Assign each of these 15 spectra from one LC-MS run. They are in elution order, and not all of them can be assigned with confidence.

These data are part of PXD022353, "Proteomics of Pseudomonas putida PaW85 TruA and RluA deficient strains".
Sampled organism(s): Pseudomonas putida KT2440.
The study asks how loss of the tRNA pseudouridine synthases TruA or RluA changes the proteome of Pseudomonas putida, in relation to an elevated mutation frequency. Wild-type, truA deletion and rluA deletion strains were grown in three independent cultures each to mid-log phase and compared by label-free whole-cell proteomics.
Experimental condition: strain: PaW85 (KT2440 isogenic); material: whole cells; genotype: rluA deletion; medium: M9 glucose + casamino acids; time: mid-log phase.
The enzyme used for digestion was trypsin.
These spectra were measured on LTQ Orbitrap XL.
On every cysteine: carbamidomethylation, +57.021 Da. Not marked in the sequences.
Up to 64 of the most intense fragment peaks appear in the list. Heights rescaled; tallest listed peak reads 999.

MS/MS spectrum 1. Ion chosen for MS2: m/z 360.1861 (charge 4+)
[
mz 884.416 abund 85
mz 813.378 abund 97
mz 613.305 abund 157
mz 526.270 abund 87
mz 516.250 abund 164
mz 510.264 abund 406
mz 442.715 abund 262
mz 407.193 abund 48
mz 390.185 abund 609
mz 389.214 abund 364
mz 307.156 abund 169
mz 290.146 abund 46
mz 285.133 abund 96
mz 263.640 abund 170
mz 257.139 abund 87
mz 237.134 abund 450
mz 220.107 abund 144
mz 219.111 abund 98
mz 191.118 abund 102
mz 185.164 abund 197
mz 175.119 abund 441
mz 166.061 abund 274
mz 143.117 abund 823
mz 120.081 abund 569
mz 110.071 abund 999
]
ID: AVVHFAAESHVDR
Estimated probability: 99%
Also possible: nothing close
Mods: none
Elemental formula: C63H96N20O19
From protein: dTDP-glucose 4,6-dehydratase (rffG, Q88LZ1)
Residues the ladder does not order: A1-V3, A7-E8
Interpreted peaks: 110.071: immonium H, 120.081: immonium F, 143.117: a2, 175.119: y1, 191.118: int. FA-CO, 219.111: int. FA, 237.134: int. VH, 257.139: int. HF-CO, 263.640: y4²⁺, 285.133: int. HF, 290.146: y2, 307.156: y5²⁺, 389.214: y3, 390.185: y10³⁺, 407.193: y7²⁺, 442.715: y8²⁺, 516.250: y9²⁺, 526.270: y4, 613.305: y5, 813.378: y7, 884.416: y8

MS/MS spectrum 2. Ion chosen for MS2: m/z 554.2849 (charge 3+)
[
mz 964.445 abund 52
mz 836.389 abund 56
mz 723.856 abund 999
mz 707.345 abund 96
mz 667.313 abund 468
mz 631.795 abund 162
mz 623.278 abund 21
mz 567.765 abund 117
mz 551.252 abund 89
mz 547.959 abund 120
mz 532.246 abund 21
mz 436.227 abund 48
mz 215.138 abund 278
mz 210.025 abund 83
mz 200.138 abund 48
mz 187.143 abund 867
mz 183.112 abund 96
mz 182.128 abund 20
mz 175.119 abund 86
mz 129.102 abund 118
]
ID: TILAQAQGASEEMRR
Estimated probability: 90%
Also possible: nothing close
Mods: none
Elemental formula: C67H117N23O24S
From protein: Cointegrate resolution protein T Tn4652 (tnpT-II, Q88HW4)
Residues the ladder does not order: T1-I2, Q7-R14
Interpreted peaks: 175.119: y1, 187.143: a2, 215.138: b2, 532.246: y9²⁺, 567.765: y10²⁺, 623.278: y11-NH3²⁺, 631.795: y11²⁺, 667.313: y12²⁺, 723.856: y13²⁺

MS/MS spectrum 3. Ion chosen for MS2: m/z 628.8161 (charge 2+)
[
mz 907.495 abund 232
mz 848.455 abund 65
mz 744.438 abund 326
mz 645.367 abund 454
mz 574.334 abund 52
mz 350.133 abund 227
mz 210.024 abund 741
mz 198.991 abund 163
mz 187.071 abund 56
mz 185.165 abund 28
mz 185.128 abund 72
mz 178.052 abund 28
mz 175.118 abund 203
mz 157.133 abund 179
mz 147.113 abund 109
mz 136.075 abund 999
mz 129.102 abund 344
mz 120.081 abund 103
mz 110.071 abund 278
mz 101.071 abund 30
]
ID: DAYYVAIQSAR
Estimated probability: 99%
Also possible: nothing close
Mods: none
Elemental formula: C56H85N15O18
From protein: Tsi6 domain-containing protein (PP_3102, Q88I97)
Residues the ladder does not order: D1-A2, I7-A10
Interpreted peaks: 101.071: immonium Q, 136.075: immonium Y, 157.133: int. AI-CO, 175.118: y1, 185.128: int. AI, 187.071: b2, 350.133: b3, 574.334: y5, 645.367: y6, 744.438: y7, 907.495: y8

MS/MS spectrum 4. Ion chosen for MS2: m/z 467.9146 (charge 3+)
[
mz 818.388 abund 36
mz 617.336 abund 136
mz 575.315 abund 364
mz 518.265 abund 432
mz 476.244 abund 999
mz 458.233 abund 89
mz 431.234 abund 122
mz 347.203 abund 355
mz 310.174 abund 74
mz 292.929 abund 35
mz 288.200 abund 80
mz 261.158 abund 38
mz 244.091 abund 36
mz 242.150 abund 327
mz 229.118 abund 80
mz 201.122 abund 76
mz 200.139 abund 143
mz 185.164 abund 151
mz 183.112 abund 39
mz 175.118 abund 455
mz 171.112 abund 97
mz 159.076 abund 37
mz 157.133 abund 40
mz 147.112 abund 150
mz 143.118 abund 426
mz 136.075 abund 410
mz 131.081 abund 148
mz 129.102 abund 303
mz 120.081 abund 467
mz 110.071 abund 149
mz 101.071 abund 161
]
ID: SALQALDQVEATR
Estimated probability: 99%
Also possible: nothing close
Mods: none
Elemental formula: C58H100N18O22
From protein: 2-amino-4-hydroxy-6-hydroxymethyldihydropteridine pyrophosphokinase (folK, Q88DX0)
Residues the ladder does not order: S1-A2, L3-Q8, A11-T12
Interpreted peaks: 101.071: immonium Q, 131.081: a2, 159.076: b2, 175.118: y1, 347.203: y3, 458.233: y4-H2O, 476.244: y4, 575.315: y5

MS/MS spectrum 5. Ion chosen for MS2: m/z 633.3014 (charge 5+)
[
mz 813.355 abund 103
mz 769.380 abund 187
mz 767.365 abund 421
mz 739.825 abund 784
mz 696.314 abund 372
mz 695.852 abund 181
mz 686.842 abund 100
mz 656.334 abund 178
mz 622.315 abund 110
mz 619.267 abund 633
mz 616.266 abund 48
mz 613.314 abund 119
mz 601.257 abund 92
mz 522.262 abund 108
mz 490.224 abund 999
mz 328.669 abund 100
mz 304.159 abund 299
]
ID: IAETEKYAHVTFFFSGGREEPFEGEER
Estimated probability: 90%
Also possible: nothing close
Mods: none
Elemental formula: C143H204N36O46
From protein: 2,3-bisphosphoglycerate-independent phosphoglycerate mutase (gpmI, Q88CX4)
Residues the ladder does not order: I1-H9, V10-T11, G16-E20, P21-F22, G24-E25, E26-R27
Interpreted peaks: 304.159: y2, 490.224: y4, 522.262: b9²⁺, 601.257: y5-H2O, 613.314: b11-H2O²⁺, 619.267: y5, 622.315: b11²⁺, 686.842: b12-H2O²⁺, 695.852: b12²⁺, 696.314: y12²⁺, 739.825: y13²⁺, 767.365: b20³⁺, 769.380: b13²⁺, 813.355: y14²⁺

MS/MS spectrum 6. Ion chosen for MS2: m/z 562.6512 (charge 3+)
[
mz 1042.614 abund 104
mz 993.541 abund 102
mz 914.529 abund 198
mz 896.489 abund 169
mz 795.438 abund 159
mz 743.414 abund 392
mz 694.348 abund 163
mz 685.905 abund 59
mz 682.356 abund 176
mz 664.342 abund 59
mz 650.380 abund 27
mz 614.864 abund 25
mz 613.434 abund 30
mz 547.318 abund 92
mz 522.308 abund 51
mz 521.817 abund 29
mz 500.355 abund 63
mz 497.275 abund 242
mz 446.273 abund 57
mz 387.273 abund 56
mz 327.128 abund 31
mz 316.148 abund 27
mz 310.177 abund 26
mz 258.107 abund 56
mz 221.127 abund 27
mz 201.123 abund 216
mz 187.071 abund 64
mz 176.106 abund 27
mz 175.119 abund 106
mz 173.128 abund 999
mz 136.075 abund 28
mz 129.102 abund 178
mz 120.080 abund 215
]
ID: SLDAASVKDADILLVR
Estimated probability: 99%
Also possible: nothing close
Mods: none
Elemental formula: C73H128N20O25
From protein: Erythronate-4-phosphate dehydrogenase (pdxB, Q88L20)
Residues the ladder does not order: S1-L2, S6-V7, D9-D11, L14-V15
Interpreted peaks: 173.128: a2, 175.119: y1, 187.071: int. DA, 201.123: b2, 258.107: int. DAA, 316.148: b3, 387.273: y3, 500.355: y4, 521.817: y9²⁺, 613.434: y5, 614.864: y11²⁺, 650.380: y12²⁺, 685.905: y13²⁺, 743.414: y14²⁺, 914.529: y8, 1042.614: y9

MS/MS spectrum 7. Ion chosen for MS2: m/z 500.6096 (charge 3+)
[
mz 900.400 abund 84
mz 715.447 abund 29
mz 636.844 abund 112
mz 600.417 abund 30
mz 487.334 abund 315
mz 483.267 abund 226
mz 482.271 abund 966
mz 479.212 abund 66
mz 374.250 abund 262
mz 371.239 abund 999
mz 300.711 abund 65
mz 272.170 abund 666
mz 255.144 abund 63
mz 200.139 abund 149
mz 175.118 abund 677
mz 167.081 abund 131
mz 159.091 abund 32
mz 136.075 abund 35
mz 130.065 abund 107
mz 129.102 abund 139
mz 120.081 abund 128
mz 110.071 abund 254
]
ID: NIHFSWDILAKR
Estimated probability: 99%
Also possible: nothing close
Mods: none
Elemental formula: C70H106N20O17
Residues the ladder does not order: N1-I2, H3-W6, A10-K11
Interpreted peaks: 110.071: immonium H, 120.081: immonium F, 159.091: immonium W, 175.118: y1, 200.139: a2, 300.711: y5²⁺, 374.250: y3, 487.334: y4, 600.417: y5, 636.844: y10²⁺, 715.447: y6, 900.400: b7

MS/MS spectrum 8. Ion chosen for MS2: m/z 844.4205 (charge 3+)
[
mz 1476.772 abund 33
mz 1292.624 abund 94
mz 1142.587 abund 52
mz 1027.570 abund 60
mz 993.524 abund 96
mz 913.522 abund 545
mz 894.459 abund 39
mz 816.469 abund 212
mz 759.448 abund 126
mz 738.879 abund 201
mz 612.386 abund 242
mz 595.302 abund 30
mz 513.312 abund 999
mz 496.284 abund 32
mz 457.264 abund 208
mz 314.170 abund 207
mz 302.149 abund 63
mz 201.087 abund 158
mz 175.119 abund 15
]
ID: AELLNAQSGINDYDNPGFVPLQR
Estimated probability: 90%
Also possible: nothing close
Mods: none
Elemental formula: C111H171N31O37
From protein: Carbohydrate-selective porin (oprB-I, Q88P34)
Residues the ladder does not order: A1-E2, L4-Y13, P20-Q22
Interpreted peaks: 175.119: y1, 201.087: b2, 302.149: int. PGF, 314.170: b3, 457.264: y8²⁺, 496.284: y4-NH3, 513.312: y4, 595.302: b6-NH3, 612.386: y5, 759.448: y6, 816.469: y7, 913.522: y8, 1027.570: y9, 1142.587: y10

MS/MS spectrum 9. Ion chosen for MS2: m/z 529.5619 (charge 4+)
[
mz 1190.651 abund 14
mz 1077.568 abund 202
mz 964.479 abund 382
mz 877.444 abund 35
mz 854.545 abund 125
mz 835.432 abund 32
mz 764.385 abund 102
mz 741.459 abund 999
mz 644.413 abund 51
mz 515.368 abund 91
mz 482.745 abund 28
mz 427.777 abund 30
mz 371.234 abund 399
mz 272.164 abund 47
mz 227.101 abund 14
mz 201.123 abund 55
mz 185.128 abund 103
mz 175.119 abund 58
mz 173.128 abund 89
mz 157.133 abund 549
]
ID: AISIALHGNAAEILPELVKR
Estimated probability: 90%
Also possible: nothing close
Mods: none
Elemental formula: C95H163N27O27
From protein: Urocanate hydratase (hutU, Q88CZ6)
Residues the ladder does not order: A1-I2, I4-I13, L17-K19
Interpreted peaks: 157.133: a2, 173.128: int. IS-CO, 175.119: y1, 185.128: b2, 201.123: int. IS, 227.101: int. PE, 272.164: b3, 371.234: y6²⁺, 427.777: y7²⁺, 515.368: y4, 644.413: y5, 741.459: y6, 854.545: y7

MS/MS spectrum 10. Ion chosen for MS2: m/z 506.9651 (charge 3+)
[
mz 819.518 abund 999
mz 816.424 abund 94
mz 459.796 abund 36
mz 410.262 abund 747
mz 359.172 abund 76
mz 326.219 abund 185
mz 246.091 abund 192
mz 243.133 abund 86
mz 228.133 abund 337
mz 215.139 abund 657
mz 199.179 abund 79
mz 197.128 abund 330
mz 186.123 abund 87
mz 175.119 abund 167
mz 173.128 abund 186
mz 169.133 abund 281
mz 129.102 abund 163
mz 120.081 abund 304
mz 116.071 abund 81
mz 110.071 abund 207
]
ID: EILNMVPAHLLIR
Estimated probability: 90%
Also possible: nothing close
Mods: none
Elemental formula: C69H119N19O17S
From protein: Transcriptional regulator, LysR family (PP_4460, Q88EK2)
Residues the ladder does not order: E1-I2, L3-M5, P7-A8, H9-I12
Interpreted peaks: 110.071: immonium H, 169.133: int. VP-CO, 175.119: y1, 197.128: int. VP, 215.139: a2, 228.133: int. LN, 243.133: b2, 246.091: int. NM, 326.219: y5²⁺, 359.172: int. LNM, 410.262: y7²⁺, 459.796: y8²⁺, 819.518: y7

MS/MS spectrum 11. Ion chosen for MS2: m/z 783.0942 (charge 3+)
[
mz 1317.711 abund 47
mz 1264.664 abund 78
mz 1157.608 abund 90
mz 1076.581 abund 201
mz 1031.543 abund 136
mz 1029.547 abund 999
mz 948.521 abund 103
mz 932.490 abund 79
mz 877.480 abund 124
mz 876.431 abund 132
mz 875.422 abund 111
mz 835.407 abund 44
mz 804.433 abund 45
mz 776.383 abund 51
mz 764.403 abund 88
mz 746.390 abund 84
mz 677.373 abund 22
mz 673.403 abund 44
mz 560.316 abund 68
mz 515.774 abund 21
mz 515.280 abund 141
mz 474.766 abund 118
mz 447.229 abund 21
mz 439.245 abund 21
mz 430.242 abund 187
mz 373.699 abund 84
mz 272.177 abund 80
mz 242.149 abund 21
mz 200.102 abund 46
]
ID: HLINAQSLAQLQPGAMLINTGR with an M+1 precursor
Estimated probability: 90%
Also possible: nothing close
Mods: none
Elemental formula: C101H172N32O30S
Residues the ladder does not order: H1-Q6, G14-A15, N19-R22
Interpreted peaks: 200.102: int. AQ, 242.149: int. QL, 373.699: b7-H2O²⁺, 430.242: b8-H2O²⁺, 439.245: b8²⁺, 447.229: y4, 474.766: b9²⁺, 515.280: y10²⁺, 560.316: y5, 673.403: y6, 677.373: b6, 746.390: b7-H2O, 764.403: b7, 804.433: y7, 877.480: b8, 932.490: y9, 948.521: b9, 1029.547: y10, 1076.581: b10, 1157.608: y11, 1317.711: b12

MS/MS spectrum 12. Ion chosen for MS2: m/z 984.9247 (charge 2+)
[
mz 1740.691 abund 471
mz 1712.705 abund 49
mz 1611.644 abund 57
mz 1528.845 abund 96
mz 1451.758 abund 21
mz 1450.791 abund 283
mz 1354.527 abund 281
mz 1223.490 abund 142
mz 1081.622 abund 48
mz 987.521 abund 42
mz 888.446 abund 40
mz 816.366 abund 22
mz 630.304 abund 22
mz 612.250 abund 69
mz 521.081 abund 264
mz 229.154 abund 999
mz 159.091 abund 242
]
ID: CRVVDADEYDMWAEPI
Estimated probability: 90%
Also possible: nothing close
Mods: only the fixed ones
Elemental formula: C85H125N21O29S2
From protein: Ribosomal protein uS12 methylthiotransferase RimO (rimO, Q88NL0)
Residues the ladder does not order: C1-D5, A6-D7, E8-D10, W12-A13, P15-I16
Interpreted peaks: 159.091: immonium W, 229.154: y2, 612.250: b10²⁺, 630.304: b5, 816.366: b7, 1223.490: b10, 1354.527: b11, 1611.644: b13, 1712.705: a14, 1740.691: b14

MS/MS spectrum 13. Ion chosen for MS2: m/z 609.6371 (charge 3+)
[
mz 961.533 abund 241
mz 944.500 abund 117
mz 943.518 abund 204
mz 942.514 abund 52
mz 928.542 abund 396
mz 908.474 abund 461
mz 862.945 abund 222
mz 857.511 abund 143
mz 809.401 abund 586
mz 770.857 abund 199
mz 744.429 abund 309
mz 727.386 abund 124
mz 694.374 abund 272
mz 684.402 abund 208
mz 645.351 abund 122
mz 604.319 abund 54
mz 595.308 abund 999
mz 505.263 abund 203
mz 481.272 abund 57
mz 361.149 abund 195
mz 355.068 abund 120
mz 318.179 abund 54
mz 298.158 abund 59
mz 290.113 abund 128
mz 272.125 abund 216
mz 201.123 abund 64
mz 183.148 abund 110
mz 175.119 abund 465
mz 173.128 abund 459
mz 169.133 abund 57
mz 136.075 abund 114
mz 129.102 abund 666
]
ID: LGFVDCNIVDVPWHR
Estimated probability: 65%
Also possible: LGFVDCNLVDVPWHR (confidence 25%)
Interpreted peaks (best match): 175.119: y1, 298.158: y4²⁺, 318.179: b3, 595.308: y4, 694.374: y5, 809.401: y6, 908.474: y7

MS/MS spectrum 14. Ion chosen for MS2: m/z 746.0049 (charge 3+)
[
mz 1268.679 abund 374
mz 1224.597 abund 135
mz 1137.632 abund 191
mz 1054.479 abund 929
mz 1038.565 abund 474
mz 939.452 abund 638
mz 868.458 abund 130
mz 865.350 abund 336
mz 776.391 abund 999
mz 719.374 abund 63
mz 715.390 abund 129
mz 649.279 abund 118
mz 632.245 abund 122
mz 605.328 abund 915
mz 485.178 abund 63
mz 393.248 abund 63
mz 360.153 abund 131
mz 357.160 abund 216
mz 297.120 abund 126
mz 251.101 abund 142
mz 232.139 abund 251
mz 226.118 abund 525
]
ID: QANMGFTDFGLDYGNPDFVK
Estimated probability: 90%
Also possible: nothing close
Mods: none
Elemental formula: C101H142N24O32S
From protein: Acetolactate synthase (PP_1157, Q877U6)
Residues the ladder does not order: Q1-F6, T7-D8, G10-L11, P16-D17, F18-K20
Interpreted peaks: 297.120: b3-NH3, 360.153: int. PDF, 393.248: y3, 485.178: b5-NH3, 605.328: y5, 632.245: b6-NH3, 649.279: b6, 719.374: y6, 776.391: y7, 865.350: b8, 939.452: y8, 1054.479: y9, 1224.597: y11

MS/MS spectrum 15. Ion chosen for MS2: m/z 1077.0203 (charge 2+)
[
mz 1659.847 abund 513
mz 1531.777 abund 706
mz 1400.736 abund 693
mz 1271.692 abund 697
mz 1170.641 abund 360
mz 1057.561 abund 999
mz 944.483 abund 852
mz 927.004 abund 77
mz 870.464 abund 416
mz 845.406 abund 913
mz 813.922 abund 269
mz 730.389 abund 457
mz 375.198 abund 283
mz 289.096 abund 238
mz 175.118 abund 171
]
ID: YGICGAMETLLVDQQVAER
Estimated probability: 99%
Also possible: nothing close
Mods: only the fixed ones
Elemental formula: C91H149N25O31S2
From protein: Gamma-glutamyl phosphate reductase (proA, Q88DL4)
Residues the ladder does not order: Y1-C4, G5-A6, Q14-V16, A17-E18
Interpreted peaks: 175.118: y1, 289.096: int. CGA, 375.198: y3, 730.389: y6, 845.406: y7, 944.483: y8, 1057.561: y9, 1170.641: y10, 1271.692: y11, 1400.736: y12, 1531.777: y13, 1659.847: y15